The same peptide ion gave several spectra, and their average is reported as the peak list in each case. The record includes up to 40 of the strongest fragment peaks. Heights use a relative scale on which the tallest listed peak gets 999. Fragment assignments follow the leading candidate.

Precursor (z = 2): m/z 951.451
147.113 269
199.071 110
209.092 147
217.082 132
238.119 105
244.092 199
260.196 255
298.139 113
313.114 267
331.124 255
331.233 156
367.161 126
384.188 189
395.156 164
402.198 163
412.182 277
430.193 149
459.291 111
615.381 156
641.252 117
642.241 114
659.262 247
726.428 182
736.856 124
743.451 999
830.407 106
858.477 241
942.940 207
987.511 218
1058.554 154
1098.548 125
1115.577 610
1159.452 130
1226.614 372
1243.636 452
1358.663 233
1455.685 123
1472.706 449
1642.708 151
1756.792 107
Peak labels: y1 (147.11), y2 (260.20), y3 (331.23), y4 (459.29), y6 (743.45), y7 (858.48), y8 (987.51), y9 (1058.55), y10 (1115.58), y11 (1243.64), y12 (1358.66), y13 (1472.71), y13 2+ (736.86), b3 (244.09), b4 (331.12), b5 (430.19), b7 (659.26), b12 (1159.45), b16 (1642.71), y6-NH3 (726.43), y10-NH3 (1098.55), y11-NH3 (1226.61), y13-NH3 (1455.69), b4-H2O (313.11), b5-H2O (412.18), b7-H2O (641.25), b7-NH3 (642.24), a5 (402.20), p-NH3 2+ (942.94), internal ES-H2O (199.07), internal ES (217.08)
Candidate: GGESVNDQGAEDQRQALK
Reliability: very strong
Modified residues: none
Elemental formula: C75H124N26O32
Share of listed intensity explained: 86%
Bonds covered: 14 of 17
Protein match: Chaperone protein ClpB (clpB, P63284)
Residues whose order the peaks leave open: G1-E3, Q13-R14

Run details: In terms of species, the sample is from Escherichia coli. The data were collected using HCD fragmentation.